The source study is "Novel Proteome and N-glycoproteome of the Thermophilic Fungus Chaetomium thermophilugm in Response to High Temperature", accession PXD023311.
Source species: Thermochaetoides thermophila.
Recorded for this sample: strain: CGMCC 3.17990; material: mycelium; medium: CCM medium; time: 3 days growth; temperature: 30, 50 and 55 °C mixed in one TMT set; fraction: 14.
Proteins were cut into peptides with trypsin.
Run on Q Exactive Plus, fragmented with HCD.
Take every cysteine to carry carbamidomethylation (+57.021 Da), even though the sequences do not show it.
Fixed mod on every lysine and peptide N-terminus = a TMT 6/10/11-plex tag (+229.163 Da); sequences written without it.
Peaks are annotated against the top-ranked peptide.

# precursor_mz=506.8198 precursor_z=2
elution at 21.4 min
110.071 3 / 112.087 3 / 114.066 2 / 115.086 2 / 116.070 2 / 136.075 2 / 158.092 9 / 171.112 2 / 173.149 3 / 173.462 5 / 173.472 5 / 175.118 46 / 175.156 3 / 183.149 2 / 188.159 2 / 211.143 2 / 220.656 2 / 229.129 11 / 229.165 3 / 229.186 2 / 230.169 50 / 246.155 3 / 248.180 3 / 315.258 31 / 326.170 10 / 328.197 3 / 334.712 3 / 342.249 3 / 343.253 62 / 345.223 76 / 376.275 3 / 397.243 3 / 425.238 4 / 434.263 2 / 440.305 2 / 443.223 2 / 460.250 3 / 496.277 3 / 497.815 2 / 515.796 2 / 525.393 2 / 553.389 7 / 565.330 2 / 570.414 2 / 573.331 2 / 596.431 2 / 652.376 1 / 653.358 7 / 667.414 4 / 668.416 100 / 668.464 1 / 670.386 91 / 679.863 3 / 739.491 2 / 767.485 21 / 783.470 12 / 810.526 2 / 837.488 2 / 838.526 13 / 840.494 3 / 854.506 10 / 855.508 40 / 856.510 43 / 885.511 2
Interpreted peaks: 112.087 is imm R-NH3, 158.092 is y1-NH3, 171.112 is int(VA), 175.118 is y1, 183.149 is int(PI-CO), 211.143 is int(PI), 229.129 is y2-NH3, 230.169 is tag ion, 246.155 is y2, 315.258 is a1, 326.170 is int(PID), 328.197 is y3-NH3, 343.253 is b1, 345.223 is y3, 425.238 is int(PIDV), 440.305 is b2, 443.223 is y4-NH3, 460.250 is y4, 496.277 is int(PIDVA), 497.815 is precursor-H2O²⁺, 525.393 is a3, 553.389 is b3, 573.331 is y5, 652.376 is y6-H2O, 653.358 is y6-NH3, 668.416 is b4, 670.386 is y6, 739.491 is a5, 767.485 is b5, 810.526 is a6, 838.526 is b6
Plausible peptides: {"LPIDVAR": 0.90, "LPLDVAR": 0.10}
Leucine and isoleucine cannot be told apart here.
PTMs: only the fixed ones; Theoretical neutral mass: 1011.6280 Da; Precursor error: -2.9 ppm; Explained intensity: 76%; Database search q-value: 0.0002; Neutral mass: 1011.625 Da; Order not fixed by the main ion series: none